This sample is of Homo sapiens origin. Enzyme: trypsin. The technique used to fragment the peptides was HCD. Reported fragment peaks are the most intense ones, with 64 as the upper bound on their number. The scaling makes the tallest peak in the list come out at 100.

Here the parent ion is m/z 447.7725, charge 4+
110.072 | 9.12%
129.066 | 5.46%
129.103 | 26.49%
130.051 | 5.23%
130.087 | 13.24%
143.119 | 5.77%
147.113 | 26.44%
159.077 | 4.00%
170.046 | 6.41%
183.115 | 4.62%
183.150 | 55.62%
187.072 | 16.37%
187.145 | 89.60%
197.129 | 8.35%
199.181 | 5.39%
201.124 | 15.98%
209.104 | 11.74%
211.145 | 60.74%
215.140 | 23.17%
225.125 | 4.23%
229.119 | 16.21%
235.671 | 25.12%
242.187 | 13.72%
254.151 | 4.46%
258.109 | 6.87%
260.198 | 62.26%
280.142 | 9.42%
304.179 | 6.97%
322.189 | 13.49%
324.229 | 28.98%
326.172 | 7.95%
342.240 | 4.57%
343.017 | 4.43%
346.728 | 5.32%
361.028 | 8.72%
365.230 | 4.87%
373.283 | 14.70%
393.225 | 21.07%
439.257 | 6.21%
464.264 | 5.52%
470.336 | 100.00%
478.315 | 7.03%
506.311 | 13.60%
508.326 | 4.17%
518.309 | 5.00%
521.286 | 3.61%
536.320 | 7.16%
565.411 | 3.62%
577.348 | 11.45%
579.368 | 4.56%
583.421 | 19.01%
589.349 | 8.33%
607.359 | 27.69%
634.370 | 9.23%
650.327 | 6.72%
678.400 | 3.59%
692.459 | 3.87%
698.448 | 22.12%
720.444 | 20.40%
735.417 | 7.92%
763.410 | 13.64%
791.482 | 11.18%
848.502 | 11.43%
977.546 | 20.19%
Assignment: TLLAHAIAGELDLPILK
Confidence: 0.99
PTMs: none | Bonds covered: 13 of 16 | From protein: Nuclear valosin-containing protein-like (NVL, O15381) | Residues: 312-328 | Neutral mass: 1787.061 Da | Residues the ladder does not order: T1-L2, L3-H5
Peak identities: immonium H (110.072), int(AG) (129.066), y1-H2O (129.103), y1-NH3 (130.087), y1 (147.113), int(GE-CO) (159.077), int(LP-CO) (183.150), int(GE) (187.072), y3++ (187.145), b2-H2O (197.129), int(LD-CO) (201.124), int(AH) (209.104), int(LP) (211.145), b2 (215.140), int(LD) (229.119), y4++ (235.671), y2-H2O (242.187), int(AGE) (258.109), y2 (260.198), int(AHA) (280.142), int(LAH) (322.189), int(LPI) (324.229), int(DLP) (326.172), y3 (373.283), int(LAHA) (393.225), int(LDLP) (439.257), y4 (470.336), a5 (508.326), b5-H2O (518.309), b5 (536.320), a6 (579.368), y5 (583.421), b6-H2O (589.349), b6 (607.359), y6 (698.448), b7 (720.444), b8 (791.482), b9 (848.502), b10 (977.546)